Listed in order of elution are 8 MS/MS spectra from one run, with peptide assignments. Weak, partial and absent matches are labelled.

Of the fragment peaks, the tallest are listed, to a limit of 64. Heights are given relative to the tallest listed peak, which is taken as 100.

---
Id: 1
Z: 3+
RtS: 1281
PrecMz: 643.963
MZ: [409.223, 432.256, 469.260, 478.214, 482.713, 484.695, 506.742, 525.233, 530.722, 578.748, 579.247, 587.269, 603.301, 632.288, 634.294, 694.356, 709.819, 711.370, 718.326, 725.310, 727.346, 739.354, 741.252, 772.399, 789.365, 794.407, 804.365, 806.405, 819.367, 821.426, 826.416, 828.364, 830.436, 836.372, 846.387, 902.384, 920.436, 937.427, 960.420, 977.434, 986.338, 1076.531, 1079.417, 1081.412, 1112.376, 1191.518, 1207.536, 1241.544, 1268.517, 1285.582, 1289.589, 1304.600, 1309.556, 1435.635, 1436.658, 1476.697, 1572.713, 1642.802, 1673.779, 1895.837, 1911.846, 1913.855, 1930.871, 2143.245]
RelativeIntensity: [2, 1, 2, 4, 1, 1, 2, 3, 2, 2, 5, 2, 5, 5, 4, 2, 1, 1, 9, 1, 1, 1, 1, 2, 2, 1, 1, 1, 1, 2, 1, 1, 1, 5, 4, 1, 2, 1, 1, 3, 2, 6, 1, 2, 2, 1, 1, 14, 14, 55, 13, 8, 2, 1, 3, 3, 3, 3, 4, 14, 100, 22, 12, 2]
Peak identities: y3 +FSR = 409.223; y4 +H[Carbamidomethyl] = 603.301; y5 +D = 718.326; y6 +Q = 846.387; y7 +M = 977.434; y9 +DV = 1191.518; y10 +L = 1304.600; y11 +M = 1435.635; y12 +H = 1572.713; y13 +T = 1673.779; b6 = 739.354; y6-H2O = 828.364; y9-H2O^2 = 587.269; y11-NH3^2 = 709.819; b4-NH3 = 478.214; b7-H2O = 836.372; b11-H2O = 1309.556
Candidate: QQTHMLDVMQDH[Carbamidomethyl]FSR, toss-up
Precursor neutral mass: 1928.867 Da

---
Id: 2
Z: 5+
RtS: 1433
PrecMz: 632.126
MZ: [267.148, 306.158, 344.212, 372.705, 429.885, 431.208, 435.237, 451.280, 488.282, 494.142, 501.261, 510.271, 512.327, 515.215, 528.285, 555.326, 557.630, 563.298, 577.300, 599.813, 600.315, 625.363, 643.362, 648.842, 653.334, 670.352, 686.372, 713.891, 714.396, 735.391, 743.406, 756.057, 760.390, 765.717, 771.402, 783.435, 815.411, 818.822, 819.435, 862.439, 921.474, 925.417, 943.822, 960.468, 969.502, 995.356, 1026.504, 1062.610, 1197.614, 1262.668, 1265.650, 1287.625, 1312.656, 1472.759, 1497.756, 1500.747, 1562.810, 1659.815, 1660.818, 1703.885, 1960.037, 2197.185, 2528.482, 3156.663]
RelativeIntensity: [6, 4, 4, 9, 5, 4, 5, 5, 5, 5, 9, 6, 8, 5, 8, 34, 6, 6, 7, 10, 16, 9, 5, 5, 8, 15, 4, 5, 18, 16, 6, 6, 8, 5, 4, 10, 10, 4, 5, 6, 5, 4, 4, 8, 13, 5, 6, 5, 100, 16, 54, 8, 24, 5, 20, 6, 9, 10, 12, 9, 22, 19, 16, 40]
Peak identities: y4 = 528.285; y6 +MT = 760.390; y10 = 1197.614; y11 +D = 1312.656; y13 +HI = 1562.810; y14 +P = 1659.815; y20^3 = 771.402; b4 = 512.327; b5 +M = 643.362; b6 +A = 714.396; b8 +MN[Deamidated] = 960.468; b11 +GNR = 1287.625; b11^3 = 429.885; b13 +PI = 1497.756; y14+i = 1660.818
Candidate: IREIMAMN[Deamidated]GNRPIPHIDPSRPMTPQQR, very likely
Modified residues: deamidation on N8
Share of listed intensity explained: 33%
Source protein: Adipocyte enhancer-binding protein 1 (AEBP1, Q8IUX7)
Residues: 990-1016
Precursor neutral mass: 3155.594 Da
Stretches of unproven order: I1-I4, G9-R11, P12-I13, H15-I16, P18-P21, M22-T23, P24-R27

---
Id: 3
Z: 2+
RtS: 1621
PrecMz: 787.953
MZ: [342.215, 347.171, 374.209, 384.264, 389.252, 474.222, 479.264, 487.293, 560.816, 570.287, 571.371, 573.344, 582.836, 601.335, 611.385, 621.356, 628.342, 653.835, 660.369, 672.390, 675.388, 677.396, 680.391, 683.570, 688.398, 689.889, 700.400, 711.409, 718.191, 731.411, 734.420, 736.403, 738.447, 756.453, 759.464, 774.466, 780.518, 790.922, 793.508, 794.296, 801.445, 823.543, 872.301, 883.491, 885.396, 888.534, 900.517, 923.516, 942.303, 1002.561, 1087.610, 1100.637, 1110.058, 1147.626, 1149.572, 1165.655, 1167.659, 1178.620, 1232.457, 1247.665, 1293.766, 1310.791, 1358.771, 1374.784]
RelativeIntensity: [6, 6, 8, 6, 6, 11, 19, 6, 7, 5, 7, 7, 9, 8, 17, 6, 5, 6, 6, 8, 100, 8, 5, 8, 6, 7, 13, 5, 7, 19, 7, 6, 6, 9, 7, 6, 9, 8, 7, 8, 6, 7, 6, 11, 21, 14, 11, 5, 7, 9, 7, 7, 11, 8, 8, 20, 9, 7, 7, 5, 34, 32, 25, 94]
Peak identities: y3 +K[Carbamidomethyl]M[Oxidation]K = 479.264; y5 +PV = 675.388; y6 +V = 774.466; y9^2 +YNL = 582.836; y11 +PI = 1374.784; y12^2 +S = 731.411; b7 = 801.445; b8 +V = 900.517; y5-CH4SO = 611.385; y7-CH4SO = 823.543; y9-NH3 = 1147.626; y11-CH4SO = 1310.791; b8-NH3 = 883.491; internal PIY = 374.209; internal PIYNL = 601.335; internal PIYNLV = 700.400
Candidate: LSPIYNLVPVK[Carbamidomethyl]M[Oxidation]K, likely / LSPIYNLVPVKM[Oxidation]K[Carbamidomethyl], long shot
Precursor neutral mass: 1573.891 Da

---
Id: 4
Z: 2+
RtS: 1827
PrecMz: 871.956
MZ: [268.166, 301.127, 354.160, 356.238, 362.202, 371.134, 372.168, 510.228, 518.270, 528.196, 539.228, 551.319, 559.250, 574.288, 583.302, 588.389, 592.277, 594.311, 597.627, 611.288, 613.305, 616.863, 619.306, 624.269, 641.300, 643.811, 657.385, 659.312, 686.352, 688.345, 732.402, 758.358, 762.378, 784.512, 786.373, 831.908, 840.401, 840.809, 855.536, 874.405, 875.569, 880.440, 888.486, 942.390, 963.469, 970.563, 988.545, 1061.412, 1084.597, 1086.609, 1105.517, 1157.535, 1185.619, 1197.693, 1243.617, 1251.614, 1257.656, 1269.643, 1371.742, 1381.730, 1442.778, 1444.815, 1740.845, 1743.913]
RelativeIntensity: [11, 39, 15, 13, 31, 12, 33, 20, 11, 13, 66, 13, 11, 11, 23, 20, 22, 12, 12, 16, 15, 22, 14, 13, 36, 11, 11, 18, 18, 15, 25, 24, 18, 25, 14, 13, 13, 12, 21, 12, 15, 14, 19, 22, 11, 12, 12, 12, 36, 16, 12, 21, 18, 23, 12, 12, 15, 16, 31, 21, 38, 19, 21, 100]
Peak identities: y3 +SQK = 362.202; y8 = 855.536; y9 +D = 970.563; y10 +N = 1084.597; y11 +I = 1197.693; y13 +SS = 1371.742; y14 +A = 1442.778; b2 +NW = 301.127; b3 +A = 372.168; b6 +SSI = 659.312; b13 = 1381.730; b3-H2O = 354.160; b6-H2O = 641.300; b9-NH3 = 942.390; b12-NH3 = 1251.614; internal APV = 268.166
Candidate: NWASSINDAPVLISQK, very likely
Modified residues: none
Share of listed intensity explained: 31%
Source protein: Complement component C9 (C9, P02748)
Residues: 457-472
Precursor neutral mass: 1741.897 Da
Cleavage: one end was not made by the enzyme
Stretches of unproven order: N1-W2, A9-I13, S14-K16

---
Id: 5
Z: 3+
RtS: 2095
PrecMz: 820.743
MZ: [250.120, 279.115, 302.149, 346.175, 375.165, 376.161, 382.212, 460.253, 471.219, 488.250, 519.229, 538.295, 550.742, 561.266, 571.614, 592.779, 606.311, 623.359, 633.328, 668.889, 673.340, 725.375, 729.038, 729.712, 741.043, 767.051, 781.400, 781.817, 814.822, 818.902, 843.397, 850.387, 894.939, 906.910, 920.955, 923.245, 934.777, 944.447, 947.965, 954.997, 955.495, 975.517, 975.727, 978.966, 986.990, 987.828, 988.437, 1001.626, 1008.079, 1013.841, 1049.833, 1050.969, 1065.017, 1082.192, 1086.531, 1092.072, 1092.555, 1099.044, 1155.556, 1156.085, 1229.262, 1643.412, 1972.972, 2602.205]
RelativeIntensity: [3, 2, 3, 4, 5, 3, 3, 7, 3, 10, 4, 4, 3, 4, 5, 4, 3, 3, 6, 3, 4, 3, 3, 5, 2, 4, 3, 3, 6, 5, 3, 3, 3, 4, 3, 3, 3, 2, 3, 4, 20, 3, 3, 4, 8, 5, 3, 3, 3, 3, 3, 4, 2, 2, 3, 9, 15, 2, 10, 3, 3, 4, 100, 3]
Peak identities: -
Candidate: no reliable match
Precursor neutral mass: 2459.207 Da

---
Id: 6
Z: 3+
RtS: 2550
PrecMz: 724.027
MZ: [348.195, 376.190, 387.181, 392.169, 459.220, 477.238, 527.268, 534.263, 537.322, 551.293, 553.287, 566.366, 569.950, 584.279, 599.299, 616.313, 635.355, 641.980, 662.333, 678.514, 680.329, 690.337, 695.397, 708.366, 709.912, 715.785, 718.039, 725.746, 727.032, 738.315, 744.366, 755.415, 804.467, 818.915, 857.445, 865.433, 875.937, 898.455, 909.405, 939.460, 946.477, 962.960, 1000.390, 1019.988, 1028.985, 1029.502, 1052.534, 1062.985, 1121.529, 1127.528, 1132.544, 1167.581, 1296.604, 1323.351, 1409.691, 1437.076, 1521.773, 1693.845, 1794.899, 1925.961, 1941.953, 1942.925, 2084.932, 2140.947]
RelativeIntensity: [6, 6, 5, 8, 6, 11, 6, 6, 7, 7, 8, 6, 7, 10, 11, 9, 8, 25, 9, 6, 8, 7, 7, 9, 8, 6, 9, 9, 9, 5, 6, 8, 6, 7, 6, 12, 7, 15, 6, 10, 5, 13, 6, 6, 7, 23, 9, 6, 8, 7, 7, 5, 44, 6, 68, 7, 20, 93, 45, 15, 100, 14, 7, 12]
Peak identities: -
Candidate: no reliable match
Precursor neutral mass: 2169.059 Da

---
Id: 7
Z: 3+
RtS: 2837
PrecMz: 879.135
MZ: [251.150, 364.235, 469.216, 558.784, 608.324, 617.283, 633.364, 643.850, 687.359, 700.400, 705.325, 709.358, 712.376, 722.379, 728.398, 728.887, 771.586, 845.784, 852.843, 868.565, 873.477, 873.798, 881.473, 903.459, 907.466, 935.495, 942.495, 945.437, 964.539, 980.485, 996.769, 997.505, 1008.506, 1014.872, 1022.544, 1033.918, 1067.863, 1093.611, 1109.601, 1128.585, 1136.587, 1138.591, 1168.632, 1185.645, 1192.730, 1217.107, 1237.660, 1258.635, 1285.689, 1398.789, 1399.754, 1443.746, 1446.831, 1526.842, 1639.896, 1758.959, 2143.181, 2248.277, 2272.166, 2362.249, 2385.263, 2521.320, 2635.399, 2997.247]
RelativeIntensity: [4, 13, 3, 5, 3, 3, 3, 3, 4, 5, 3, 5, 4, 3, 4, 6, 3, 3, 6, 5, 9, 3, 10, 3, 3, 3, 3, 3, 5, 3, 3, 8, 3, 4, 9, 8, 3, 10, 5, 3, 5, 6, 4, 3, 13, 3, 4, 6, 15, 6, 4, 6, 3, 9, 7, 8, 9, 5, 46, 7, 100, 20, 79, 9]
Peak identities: -
Candidate: not identified
Precursor neutral mass: 2634.383 Da

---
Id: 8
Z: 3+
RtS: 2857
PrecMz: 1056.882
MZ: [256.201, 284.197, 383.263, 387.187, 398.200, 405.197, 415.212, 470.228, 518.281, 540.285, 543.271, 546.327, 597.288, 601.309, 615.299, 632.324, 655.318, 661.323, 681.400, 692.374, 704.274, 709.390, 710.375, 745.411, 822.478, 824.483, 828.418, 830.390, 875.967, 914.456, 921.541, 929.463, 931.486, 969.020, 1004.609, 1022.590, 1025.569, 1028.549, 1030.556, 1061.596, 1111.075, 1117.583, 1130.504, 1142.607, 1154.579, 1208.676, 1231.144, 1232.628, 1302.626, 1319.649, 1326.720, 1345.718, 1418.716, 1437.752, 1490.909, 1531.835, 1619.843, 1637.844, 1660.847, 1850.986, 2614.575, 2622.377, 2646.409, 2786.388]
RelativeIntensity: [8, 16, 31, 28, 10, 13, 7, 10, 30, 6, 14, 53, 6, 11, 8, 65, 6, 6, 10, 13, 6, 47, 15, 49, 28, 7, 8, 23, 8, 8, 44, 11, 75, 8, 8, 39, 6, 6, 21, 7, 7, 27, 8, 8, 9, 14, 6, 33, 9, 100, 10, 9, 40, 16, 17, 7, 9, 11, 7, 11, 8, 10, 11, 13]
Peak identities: y3 +EEK = 405.197; y4 +I = 518.281; y5 +N = 632.324; y6 +L = 745.411; y7 +W = 931.486; y8 +V = 1030.556; y9 +S = 1117.583; y10 +D = 1232.628; y11 +S = 1319.649; y12 +V = 1418.716; y14 +EL = 1660.847; y24 = 2786.388; y24^3 = 929.463; b2 +[Carbamidomethyl]-LL = 284.197; b3 +V = 383.263; b4 +Y = 546.327; b5 +Y = 709.390; b6 +I = 822.478; b7 +V = 921.541; b8 +T = 1022.590; b12 = 1437.752; b14 +AE = 1637.844; y3-H2O = 387.187; y5-NH3 = 615.299; y7-NH3 = 914.456; y11-NH3 = 1302.626; b9-H2O = 1061.596; b14-H2O = 1619.843; a2 = 256.201; a5 = 681.400
Candidate: [Carbamidomethyl]-LLVYYIVTGEQTAELVSDSVWLNIEEK, likely
Precursor neutral mass: 3167.624 Da

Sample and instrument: The analysed material came from Homo sapiens. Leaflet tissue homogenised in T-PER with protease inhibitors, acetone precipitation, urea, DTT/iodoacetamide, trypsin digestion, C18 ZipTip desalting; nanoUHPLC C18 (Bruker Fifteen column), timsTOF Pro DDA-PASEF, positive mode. Proteolysis: trypsin.